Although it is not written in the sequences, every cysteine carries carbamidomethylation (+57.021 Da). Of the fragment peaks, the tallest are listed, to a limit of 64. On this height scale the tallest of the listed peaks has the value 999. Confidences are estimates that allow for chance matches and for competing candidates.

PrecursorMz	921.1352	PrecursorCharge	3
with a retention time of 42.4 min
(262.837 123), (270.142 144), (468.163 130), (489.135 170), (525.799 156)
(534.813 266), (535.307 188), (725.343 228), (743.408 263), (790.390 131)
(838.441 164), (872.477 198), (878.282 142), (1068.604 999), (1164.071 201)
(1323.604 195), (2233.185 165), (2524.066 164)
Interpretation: DGDPLQVIDPASDWALPVTDLTGLPR (60%) or anything else (40%)
Precursor neutral mass: 2760.384 Da
Matched peaks:
m/z 525.799: y10-H2O++
m/z 534.813: y10++
m/z 725.343: b7+
m/z 838.441: b8+
m/z 872.477: y8+
m/z 1068.604: y10+
m/z 1323.604: b13+

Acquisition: The sample material stems from Myxococcus xanthus. Sample conditions: material: cells; treatment: biotin 100 µM and cephalexin 35 µg/ml; time: 4 h; medium: 1% CTT liquid medium; extract: streptavidin enrichment of biotinylated proteins, on-bead tryptic digest. Digested with trypsin. The peptide ions were fragmented by HCD; the mass spectrometer was Orbitrap Exploris 480.